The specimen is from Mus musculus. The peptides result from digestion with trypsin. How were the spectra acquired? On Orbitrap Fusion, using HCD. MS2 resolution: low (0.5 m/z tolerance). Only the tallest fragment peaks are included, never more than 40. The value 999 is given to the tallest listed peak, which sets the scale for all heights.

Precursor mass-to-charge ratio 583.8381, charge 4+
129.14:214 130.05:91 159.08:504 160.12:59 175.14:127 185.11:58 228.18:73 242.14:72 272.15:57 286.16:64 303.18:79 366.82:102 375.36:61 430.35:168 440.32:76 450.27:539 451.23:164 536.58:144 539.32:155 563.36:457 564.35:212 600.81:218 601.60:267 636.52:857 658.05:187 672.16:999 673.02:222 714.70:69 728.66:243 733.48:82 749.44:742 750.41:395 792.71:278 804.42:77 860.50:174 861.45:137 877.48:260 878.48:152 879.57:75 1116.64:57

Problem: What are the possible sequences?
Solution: KVLVVGAHGPLEAALQWLFQR
Match probability: 0.99
Next best: n/a

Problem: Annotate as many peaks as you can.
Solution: Imm-W at 159.08, y1 at 175.14, b2 at 228.18, y2-NH3 at 286.16, y2 at 303.18, y5^2 at 375.36, b4 at 440.32, y3 at 450.27, y3 isotope at 451.23, b11^2 at 536.58, b5 at 539.32, y4 at 563.36, y4 isotope at 564.35, b12^2 at 600.81, b13^2 at 636.52, b14^2 at 672.16, b15^2 at 728.66, y5 at 749.44, y5 isotope at 750.41, b16^2 at 792.71, b8 at 804.42, y6 at 877.48, y6 isotope at 878.48

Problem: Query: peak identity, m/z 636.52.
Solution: The signal at m/z 636.52 is annotated b13^2: the first 13 residues (KVLVVGAHGPLEA), charge 2+.

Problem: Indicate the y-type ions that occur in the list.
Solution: y1, y2, y3, y4, y5 and y6.